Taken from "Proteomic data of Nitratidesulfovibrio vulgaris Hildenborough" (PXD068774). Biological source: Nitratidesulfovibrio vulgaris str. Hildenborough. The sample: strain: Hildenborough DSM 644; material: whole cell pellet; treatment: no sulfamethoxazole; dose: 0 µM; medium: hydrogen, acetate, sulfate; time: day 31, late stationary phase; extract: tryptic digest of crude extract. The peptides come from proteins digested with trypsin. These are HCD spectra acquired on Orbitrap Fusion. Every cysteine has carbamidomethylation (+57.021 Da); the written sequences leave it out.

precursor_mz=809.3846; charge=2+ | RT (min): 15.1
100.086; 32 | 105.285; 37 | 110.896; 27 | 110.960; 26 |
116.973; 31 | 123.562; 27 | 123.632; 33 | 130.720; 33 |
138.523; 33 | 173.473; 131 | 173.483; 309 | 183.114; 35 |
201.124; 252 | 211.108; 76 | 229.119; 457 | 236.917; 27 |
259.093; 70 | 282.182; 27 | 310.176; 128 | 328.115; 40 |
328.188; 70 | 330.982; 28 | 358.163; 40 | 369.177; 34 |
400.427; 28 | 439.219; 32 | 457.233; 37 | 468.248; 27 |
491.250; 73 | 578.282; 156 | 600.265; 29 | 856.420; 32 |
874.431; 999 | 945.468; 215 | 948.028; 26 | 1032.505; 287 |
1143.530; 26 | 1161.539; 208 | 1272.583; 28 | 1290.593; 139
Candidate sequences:
1) EVVEESAPAQSSEQK - 99%
Modifications: none; Share of listed intensity explained: 77%; Bonds covered: 8 of 14; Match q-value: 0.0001; Protein: DNA gyrase subunit A (gyrA, Q72G56); Residues: 827-841; Species: Nitratidesulfovibrio vulgaris
Fragment matches: 874.431 [y8], 229.119 [b2], 1032.505 [y10], 201.124 [a2], 945.468 [y9], 1161.539 [y11], 578.282 [y5], 1290.593 [y12], 310.176 [b3-H2O], 211.108 [b2-H2O], 491.250 [y4], 259.093 [EE internal], 328.188 [b3], 358.163 [VEE internal], 457.233 [b4], 856.420 [y8-H2O], 439.219 [b4-H2O], 600.265 [PAQSSE internal], 1272.583 [y12-H2O], 1143.530 [y11-H2O]